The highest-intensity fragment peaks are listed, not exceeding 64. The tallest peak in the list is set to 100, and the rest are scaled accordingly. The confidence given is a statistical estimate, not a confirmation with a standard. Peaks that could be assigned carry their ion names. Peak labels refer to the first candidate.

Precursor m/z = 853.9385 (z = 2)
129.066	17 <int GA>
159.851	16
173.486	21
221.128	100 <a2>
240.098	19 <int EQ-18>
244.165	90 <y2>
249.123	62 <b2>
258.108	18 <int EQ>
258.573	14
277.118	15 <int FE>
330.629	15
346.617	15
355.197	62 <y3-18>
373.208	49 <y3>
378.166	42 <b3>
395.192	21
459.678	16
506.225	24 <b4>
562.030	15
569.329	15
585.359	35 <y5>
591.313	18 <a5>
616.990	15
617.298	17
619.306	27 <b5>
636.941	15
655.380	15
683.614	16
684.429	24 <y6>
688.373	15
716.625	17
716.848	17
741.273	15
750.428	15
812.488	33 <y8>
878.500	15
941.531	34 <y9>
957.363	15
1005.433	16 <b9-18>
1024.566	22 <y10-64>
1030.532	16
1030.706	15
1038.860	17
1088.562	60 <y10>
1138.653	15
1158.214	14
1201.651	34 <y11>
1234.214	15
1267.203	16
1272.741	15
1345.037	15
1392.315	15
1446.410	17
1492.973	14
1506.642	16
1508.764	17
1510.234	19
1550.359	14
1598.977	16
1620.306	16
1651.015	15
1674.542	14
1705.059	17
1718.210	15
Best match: TFEQIM[+15.9949]EGAVLVEPK
Estimated probability: 99%
Precursor error: +1.6 ppm | Share of listed intensity explained: 54% | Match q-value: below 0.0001

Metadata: The sample was taken from Chlamydomonas reinhardtii. Conditions of this sample: material: soluble secretome of mating gametes; extract: SDS-PAGE gel slice, tryptic digest. For digestion, trypsin was used. The instrument used was Orbitrap Fusion.